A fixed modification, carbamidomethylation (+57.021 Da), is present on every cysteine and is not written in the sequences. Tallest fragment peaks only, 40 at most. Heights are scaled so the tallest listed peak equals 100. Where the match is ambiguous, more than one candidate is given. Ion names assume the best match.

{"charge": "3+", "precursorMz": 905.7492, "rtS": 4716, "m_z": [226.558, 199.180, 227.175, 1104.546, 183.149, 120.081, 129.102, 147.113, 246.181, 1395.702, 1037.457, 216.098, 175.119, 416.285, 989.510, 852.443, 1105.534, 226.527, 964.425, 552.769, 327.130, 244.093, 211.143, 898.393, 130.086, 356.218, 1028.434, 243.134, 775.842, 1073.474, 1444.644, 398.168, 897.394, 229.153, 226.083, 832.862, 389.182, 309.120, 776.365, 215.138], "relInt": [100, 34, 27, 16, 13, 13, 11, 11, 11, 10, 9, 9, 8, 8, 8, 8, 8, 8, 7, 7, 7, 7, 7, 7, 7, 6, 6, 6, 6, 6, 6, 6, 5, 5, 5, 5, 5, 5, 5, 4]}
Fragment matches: 120.081 (F immonium); 129.102 (y1-H2O); 130.086 (y1-NH3); 147.113 (y1); 199.180 (a2); 215.138 (int LE-CO); 216.098 (int NT); 226.083 (int EN-H2O); 227.175 (b2); 229.153 (y2-NH3); 243.134 (int LE); 244.093 (int EN); 246.181 (y2); 356.218 (b3); 416.285 (y4); 552.769 (y10^2); 775.842 (y14^2); 832.862 (y15^2); 852.443 (y8); 897.394 (y16-H2O^2); 989.510 (y9); 1028.434 (y18-H2O^2); 1037.457 (y18^2); 1104.546 (y10)
Candidate sequences:
1) LLENTAFDFNGNGW[+31.9898]DHDTGYGLVK: very weak, 35%

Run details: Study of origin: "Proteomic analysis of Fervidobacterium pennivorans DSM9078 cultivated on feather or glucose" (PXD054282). Taxonomy: Fervidobacterium pennivorans DSM 9078. Sample conditions: strain: DSM 9078; genome: CP003260. Protease used: trypsin. MS/MS acquired on Orbitrap Exploris 480.